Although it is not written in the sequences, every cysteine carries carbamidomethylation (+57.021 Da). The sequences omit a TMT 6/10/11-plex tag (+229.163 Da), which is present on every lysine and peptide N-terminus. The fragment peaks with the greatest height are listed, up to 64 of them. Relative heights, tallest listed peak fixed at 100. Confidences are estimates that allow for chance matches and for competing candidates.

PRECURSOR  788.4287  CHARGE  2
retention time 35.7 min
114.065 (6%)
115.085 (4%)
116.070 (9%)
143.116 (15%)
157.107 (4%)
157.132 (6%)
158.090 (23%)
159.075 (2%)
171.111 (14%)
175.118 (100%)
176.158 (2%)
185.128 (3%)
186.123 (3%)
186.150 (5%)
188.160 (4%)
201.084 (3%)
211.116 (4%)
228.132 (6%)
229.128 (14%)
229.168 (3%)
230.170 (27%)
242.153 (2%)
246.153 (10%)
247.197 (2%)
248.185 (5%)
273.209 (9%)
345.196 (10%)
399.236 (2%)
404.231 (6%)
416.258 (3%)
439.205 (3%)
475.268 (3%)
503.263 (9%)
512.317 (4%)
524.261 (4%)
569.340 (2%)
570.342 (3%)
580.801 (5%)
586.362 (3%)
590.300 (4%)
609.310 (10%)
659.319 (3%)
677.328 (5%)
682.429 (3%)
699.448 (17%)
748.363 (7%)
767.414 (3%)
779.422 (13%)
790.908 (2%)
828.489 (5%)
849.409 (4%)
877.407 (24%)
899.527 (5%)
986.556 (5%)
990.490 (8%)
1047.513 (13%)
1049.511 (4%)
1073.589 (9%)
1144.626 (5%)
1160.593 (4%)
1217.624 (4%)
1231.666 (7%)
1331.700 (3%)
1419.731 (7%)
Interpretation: DSASSAELGLGLAR (0.99)
Modified residues: only the fixed ones
Chemical formula: C63[13C]4H115N18[15N]O24
Matched intensity: 80%
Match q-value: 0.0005
Protein match: glucose-6-phosphate dehydrogenase (NADP(+)) (HaLaN_06758, A0A699YMF8)
Location: 164-177
Precursor neutral mass: 1574.843 Da
Order not fixed by the main ion series: none
Peak labels:
175.118,y(1)
230.170,tag ion
877.407,b(7)
158.090,y(1)-NH3
699.448,y(7)
143.116,int LG-CO
171.111,int LG
229.128,y(2)-NH3
779.422,precursor-H2O(2+)
1047.513,b(9)
345.196,b(1)
246.153,y(2)
1073.589,y(11)
503.263,b(3)
990.490,b(8)
1231.666,y(13)
748.363,b(6)
157.132,int LA-CO
228.132,int GLG
404.231,a(2)
899.527,y(9)
1144.626,y(12)
828.489,y(8)
986.556,y(10)
677.328,b(5)
849.409,a(7)
512.317,y(5)-NH3
590.300,b(4)
1217.624,b(11)
1160.593,b(10)
157.107,y(1)-H2O
659.319,b(5)-H2O
586.362,y(6)
201.084,int AE
682.429,y(7)-NH3
185.128,int LA
475.268,a(3)
416.258,y(4)
159.075,int SA
399.236,y(4)-NH3
569.340,y(6)-NH3

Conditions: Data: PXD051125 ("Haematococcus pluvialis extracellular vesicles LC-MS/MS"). Sample details: organism: Haematococcus pluvialis; material: extracellular vesicles from culture medium; treatment: high light (350 µmol/m2/s) and sodium acetate (45 mM) stress; extract: exosome protein extraction kit, tryptic peptides; method: TMT labelling, HPLC fractionation, LC-MS/MS. Proteolysis was carried out with trypsin.